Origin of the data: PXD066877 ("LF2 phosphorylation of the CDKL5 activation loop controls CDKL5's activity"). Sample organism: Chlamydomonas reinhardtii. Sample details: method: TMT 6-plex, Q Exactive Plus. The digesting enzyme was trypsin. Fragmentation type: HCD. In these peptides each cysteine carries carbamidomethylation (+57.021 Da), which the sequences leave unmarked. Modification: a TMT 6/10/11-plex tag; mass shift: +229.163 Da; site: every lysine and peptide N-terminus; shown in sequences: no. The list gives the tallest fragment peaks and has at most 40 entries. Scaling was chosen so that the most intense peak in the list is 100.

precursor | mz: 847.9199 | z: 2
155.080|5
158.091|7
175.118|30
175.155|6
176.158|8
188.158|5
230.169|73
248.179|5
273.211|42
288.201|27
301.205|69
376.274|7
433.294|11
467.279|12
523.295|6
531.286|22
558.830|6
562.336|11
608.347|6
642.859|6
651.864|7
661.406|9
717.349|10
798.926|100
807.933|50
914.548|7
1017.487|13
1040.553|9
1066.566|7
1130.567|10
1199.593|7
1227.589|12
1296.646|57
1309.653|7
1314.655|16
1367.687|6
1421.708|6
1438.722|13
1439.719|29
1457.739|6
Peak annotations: 158.091 (y1-17); 175.118 (y1); 230.169 (intact tag); 273.211 (a1); 288.201 (y2); 301.205 (b1); 467.279 (b3-98); 531.286 (y5); 717.349 (y7); 798.926 (precursor-98^2); 1017.487 (y11); 1066.566 (b10-98); 1130.567 (y12); 1199.593 (y13-98); 1296.646 (y14-98); 1309.653 (b13-98)
Match: APS(ph)LGGSVGEGGEIR (confidence 0.99)
Modifications: phosphorylation on S3
Formula: C65[13C]4H117N19[15N]O27P
Monoisotopic mass: 1693.8239 Da
Matched intensity: 66%
Backbone bonds with an ion: 7 of 14
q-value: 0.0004
Source protein: Uncharacterized protein (CHLRE_17g702250v5, A0A2K3CP03)
Organism: Chlamydomonas reinhardtii
Precursor neutral mass: 1693.825 Da